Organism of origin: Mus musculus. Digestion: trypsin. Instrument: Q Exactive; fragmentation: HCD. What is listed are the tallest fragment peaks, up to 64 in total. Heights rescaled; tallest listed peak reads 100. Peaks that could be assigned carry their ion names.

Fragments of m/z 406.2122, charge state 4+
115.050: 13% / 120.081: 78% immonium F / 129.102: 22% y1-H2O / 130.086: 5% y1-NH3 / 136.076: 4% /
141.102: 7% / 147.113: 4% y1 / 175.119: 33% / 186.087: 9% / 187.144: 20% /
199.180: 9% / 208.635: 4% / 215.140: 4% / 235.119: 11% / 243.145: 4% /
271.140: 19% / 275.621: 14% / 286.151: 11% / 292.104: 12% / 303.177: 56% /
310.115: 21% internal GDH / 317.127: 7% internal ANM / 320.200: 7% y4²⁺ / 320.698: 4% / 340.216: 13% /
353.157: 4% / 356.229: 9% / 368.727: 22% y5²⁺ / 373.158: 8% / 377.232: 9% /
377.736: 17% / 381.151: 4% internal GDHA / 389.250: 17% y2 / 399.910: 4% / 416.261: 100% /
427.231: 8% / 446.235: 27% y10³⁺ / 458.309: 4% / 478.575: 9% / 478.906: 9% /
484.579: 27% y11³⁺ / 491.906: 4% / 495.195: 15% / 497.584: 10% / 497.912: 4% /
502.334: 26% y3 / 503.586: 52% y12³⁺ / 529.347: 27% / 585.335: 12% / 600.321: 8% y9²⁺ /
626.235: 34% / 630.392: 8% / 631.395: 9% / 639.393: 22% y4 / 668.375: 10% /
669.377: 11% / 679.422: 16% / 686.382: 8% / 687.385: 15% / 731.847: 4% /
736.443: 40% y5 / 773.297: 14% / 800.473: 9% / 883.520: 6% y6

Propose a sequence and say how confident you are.
1. IGDHANMFPHLK[GG]K [99%]

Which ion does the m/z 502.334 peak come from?
m/z 502.334, ion y3, the last 3 residues (LKK), charge 1+.

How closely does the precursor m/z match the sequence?
Calc. m/z 406.2121, error +0.1 ppm.